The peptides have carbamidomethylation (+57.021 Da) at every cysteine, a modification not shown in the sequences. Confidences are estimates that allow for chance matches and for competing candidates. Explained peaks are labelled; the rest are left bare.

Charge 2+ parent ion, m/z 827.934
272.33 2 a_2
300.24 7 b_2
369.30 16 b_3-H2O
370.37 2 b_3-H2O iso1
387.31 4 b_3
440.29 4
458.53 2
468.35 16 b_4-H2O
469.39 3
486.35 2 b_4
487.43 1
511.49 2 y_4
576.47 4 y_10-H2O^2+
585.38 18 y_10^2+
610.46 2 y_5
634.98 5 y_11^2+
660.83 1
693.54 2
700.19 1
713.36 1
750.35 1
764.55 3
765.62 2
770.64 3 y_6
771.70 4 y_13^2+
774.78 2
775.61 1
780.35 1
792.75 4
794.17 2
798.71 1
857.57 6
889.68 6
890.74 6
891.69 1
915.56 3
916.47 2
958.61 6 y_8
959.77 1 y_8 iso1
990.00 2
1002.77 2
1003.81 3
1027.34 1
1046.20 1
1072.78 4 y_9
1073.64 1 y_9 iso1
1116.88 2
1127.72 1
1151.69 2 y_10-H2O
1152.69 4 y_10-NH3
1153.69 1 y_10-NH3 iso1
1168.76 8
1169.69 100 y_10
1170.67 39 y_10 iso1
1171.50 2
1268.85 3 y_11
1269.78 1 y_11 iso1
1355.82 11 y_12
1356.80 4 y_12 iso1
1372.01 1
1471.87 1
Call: IWSVPNTSCVQVVR[+10.0083] (prob. 0.99)
PTMs: a heavy SILAC label on R14; Molecular formula: C66[13C]6H117N17[15N]4O21S; Share of listed intensity explained: 77%; Protein: Pre-mRNA-processing factor 19 (Prpf19, Q99KP6); Protein positions: 290-303; Organism: Mus musculus; Measured neutral mass: 1653.853 Da

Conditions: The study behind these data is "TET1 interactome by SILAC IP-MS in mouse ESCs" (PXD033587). The sample was obtained from Mus musculus. Sample conditions: material: embryonic stem cells; silac mix: empty vector IP (light) vs Tet1 FLAG IP (heavy). The proteins had been digested by trypsin. Instrument: LTQ Orbitrap Velos; fragmentation: CID. Fragment m/z values are accurate only to about 0.5.